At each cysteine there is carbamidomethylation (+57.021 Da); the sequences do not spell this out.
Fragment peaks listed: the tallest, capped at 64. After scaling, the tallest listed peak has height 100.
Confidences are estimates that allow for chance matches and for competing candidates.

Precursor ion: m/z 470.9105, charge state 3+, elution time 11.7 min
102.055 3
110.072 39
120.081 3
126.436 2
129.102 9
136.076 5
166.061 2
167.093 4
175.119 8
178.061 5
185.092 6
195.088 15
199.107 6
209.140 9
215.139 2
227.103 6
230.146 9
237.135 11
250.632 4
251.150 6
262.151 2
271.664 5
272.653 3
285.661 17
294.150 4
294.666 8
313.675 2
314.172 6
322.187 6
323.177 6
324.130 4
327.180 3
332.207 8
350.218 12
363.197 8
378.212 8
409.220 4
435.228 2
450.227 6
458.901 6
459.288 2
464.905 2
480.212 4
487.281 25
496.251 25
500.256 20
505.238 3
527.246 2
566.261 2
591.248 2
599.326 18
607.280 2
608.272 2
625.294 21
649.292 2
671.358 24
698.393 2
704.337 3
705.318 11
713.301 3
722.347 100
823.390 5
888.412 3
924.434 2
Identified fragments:
* 102.06 = imm E
* 110.07 = imm H
* 120.08 = imm F
* 175.12 = y1
* 199.11 = TP internal
* 209.14 = a2
* 227.10 = PE internal
* 237.14 = b2
* 251.15 = IH internal
* 262.15 = y2
* 285.66 = b5-H2O²⁺
* 294.67 = b5²⁺
* 332.21 = b3-H2O
* 350.22 = b3
* 409.22 = y3
* 464.91 = p-H2O³⁺
* 487.28 = b4
* 496.25 = y4
* 607.28 = y5-H2O
* 608.27 = y5-NH3
* 625.29 = y5
* 671.36 = b6-H2O
* 704.34 = y6-H2O
* 705.32 = y6-NH3
* 722.35 = y6
* 823.39 = y7
* 924.43 = y8
Candidate sequences:
#1 HVIHTTPESFSR (99%)
Formula: C62H95N19O19; Calculated monoisotopic mass: 1409.7052 Da; Precursor error: +3.2 ppm; Intensity explained: 65%; Bonds covered: 10 of 11; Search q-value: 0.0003; Protein's organism: Sordaria macrospora; Measured neutral mass: 1409.710 Da

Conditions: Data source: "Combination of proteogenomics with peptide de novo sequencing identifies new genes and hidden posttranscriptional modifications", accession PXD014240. Taxon: Sordaria macrospora. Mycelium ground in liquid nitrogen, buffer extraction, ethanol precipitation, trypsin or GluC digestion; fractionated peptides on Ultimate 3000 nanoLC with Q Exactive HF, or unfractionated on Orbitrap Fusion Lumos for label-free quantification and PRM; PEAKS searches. Sample conditions: strain: R19027 (wild type); genotype: wild type; genome: PRJNA391581; material: mycelium; time: 7 days; medium: BMM liquid medium; method: trypsin digestion, pH 8. Enzymatic digestion was performed using trypsin.